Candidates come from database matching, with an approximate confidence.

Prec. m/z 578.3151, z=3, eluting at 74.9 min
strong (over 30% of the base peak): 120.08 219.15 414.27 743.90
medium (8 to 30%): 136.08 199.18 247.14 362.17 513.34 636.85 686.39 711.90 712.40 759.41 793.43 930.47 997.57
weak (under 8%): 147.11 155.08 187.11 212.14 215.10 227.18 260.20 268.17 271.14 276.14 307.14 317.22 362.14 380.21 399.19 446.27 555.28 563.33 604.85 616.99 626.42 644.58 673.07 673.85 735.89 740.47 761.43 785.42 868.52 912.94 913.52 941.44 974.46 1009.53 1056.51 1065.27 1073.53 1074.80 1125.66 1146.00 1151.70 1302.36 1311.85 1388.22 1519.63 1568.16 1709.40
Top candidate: FVDVM(+15.99)KEQNIVPGIK
Confidence in the match: very high, 99%
Error: +0.3 ppm; Matched intensity: 75%; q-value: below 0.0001; Source protein: Fructose-bisphosphate aldolase 1, chloroplastic (ALDCHL, Q42690); Organism: Chlamydomonas reinhardtii; Precursor neutral mass: 1731.923 Da; Residues whose order the peaks leave open: none
Peak assignments:
147.11	y1
260.20	y2
317.22	y3
414.27	y4
513.34	y5
626.42	y6
740.47	y7
868.52	y8
997.57	y9
1125.66	y10
563.33	y10^2+
636.85	y11^2+
686.39	y12^2+
743.90	y13^2+
793.43	y14^2+
247.14	b2
362.17	b3
604.85	y11-CH4SO^2+
711.90	y13-CH4SO^2+
761.43	y14-CH4SO^2+
219.15	a2
155.08	internal PG
187.11	internal VD-CO
215.10	internal VD
268.17	internal PGI
276.14	internal M(+15.99)K
362.14	internal DVM(+15.99)
120.08	Imm-F
712.40	y13-CH4SO^2+ isotope

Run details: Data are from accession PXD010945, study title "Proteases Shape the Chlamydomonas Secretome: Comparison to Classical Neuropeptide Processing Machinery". Sample species: Chlamydomonas reinhardtii. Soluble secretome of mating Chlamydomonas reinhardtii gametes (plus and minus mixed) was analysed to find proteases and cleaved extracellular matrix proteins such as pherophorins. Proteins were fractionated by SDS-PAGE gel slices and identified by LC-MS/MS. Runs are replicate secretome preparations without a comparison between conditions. Recorded for this sample: material: soluble secretome of mating gametes; extract: SDS-PAGE gel slice, tryptic digest. Enzyme: trypsin. Instrument of acquisition: Orbitrap Fusion.